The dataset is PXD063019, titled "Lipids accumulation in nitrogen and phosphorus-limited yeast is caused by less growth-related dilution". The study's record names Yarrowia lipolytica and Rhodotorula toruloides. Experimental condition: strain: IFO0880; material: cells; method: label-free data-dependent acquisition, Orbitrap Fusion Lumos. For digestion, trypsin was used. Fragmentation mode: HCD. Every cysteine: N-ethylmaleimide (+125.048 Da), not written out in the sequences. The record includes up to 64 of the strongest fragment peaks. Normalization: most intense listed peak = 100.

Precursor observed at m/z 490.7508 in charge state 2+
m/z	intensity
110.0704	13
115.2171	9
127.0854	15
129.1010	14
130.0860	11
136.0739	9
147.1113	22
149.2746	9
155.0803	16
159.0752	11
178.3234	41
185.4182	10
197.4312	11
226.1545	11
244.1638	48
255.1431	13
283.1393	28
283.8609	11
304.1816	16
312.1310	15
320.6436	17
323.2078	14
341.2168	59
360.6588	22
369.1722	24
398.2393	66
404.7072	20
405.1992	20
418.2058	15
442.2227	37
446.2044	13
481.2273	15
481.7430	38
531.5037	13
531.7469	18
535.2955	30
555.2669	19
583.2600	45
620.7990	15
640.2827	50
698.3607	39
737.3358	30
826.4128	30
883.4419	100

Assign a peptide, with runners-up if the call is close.
PGQYHGPPK
ID confidence: 99%

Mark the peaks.
110.0704 (immonium H), 127.0854 (a2), 129.1010 (y1-H2O), 130.0860 (y1-NH3), 136.0739 (immonium Y), 147.1113 (y1), 155.0803 (b2), 226.1545 (y2-H2O), 244.1638 (y2), 255.1431 (a3), 283.1393 (b3), 312.1310 (b6-NH3^2), 320.6436 (b6^2), 323.2078 (y3-H2O), 341.2168 (y3), 360.6588 (b7-NH3^2), 369.1722 (b7^2), 398.2393 (y4), 405.1992 (y7-NH3^2), 418.2058 (a4), 442.2227 (y8^2), 446.2044 (b4), 481.7430 (precursor-H2O^2), 535.2955 (y5), 555.2669 (a5), 583.2600 (b5), 640.2827 (b6), 698.3607 (y6), 737.3358 (b7), 826.4128 (y7), 883.4419 (y8)

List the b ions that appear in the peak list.
b2, b3, b4, b5, b6 and b7.

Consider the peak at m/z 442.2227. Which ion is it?
m/z 442.2227 is labelled y8^2, which refers to the last 8 residues (GQYHGPPK), charge 2+.